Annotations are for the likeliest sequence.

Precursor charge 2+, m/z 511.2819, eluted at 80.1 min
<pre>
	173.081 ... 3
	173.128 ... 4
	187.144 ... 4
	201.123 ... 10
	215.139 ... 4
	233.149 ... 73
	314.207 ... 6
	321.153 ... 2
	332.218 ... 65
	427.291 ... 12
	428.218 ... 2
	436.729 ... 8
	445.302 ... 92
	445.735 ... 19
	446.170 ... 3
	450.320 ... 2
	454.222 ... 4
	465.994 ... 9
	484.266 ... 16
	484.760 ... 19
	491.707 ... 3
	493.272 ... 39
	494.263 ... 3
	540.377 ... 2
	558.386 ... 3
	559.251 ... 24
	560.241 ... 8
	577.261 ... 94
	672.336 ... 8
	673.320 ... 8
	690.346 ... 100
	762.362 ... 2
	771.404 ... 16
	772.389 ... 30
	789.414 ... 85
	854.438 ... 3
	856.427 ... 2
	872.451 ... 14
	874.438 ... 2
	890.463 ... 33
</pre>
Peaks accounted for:
233.149	y2+
332.218	y3+
445.302	y4+
558.386	y5+
577.261	b5+
690.346	b6+
789.414	b7+
890.463	b8+
215.139	y2-H2O+
314.207	y3-H2O+
427.291	y4-H2O+
540.377	y5-H2O+
446.170	b4-H2O+
559.251	b5-H2O+
672.336	b6-H2O+
673.320	b6-NH3+
771.404	b7-H2O+
772.389	b7-NH3+
872.451	b8-H2O+
173.128	VT-CO internal
201.123	VT internal
Possible sequences:
- EYGNIIVTL (99%)
Modified residues: none | Calculated monoisotopic mass: 1020.5492 Da | Matched intensity: 82% | Backbone bonds with an ion: 5 of 8 | Protein match: Receptor-type tyrosine-protein phosphatase gamma (PTPRG, P23470) | Order taken from the database: E1-N4

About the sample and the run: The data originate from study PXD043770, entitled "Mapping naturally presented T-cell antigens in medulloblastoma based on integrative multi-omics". The analysed material came from Homo sapiens. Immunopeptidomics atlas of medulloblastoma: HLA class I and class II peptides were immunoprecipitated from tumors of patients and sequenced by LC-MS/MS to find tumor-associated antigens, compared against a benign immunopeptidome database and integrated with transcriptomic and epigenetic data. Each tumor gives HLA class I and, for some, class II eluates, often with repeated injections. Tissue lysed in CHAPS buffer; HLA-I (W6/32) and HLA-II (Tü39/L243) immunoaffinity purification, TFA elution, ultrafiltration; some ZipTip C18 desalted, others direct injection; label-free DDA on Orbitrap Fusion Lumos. Recorded for this sample: material: brain tumor tissue; clinical group: medulloblastoma; extract: HLA class I immunoprecipitation (W6/32). Digestion: none; peptides measured without protease treatment. The spectra come from Orbitrap Fusion Lumos, and fragmentation was by CID.